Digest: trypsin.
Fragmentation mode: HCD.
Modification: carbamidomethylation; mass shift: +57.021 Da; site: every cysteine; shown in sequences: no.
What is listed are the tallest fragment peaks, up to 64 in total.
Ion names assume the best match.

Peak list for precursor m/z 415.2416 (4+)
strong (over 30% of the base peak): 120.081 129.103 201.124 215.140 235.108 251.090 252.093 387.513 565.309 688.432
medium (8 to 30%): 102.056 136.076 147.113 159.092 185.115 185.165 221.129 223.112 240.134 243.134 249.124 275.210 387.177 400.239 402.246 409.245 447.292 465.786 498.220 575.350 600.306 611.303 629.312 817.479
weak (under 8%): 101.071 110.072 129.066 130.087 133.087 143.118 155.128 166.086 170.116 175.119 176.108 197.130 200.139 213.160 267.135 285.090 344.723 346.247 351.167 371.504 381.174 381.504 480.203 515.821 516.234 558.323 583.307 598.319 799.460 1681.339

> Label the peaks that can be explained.
147.113 y1; 275.210 y2; 346.247 y3; 447.292 y4; 575.350 y5; 688.432 y6; 344.723 y6(2+); 817.479 y7; 409.245 y7(2+); 465.786 y8(2+); 516.234 b4; 629.312 b5; 129.103 y1-18; 130.087 y1-17; 558.323 y5-17; 799.460 y7-18; 400.239 y7-18(2+); 240.134 b2-18; 498.220 b4-18; 611.303 b5-18; 102.056 a1; 101.071 Q immonium

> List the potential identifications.
EKEELVLELQTAKK (confident, 99%)

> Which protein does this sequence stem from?
Chromosome-associated kinesin KIF4A (KIF4A, O95239), residues 574 to 587.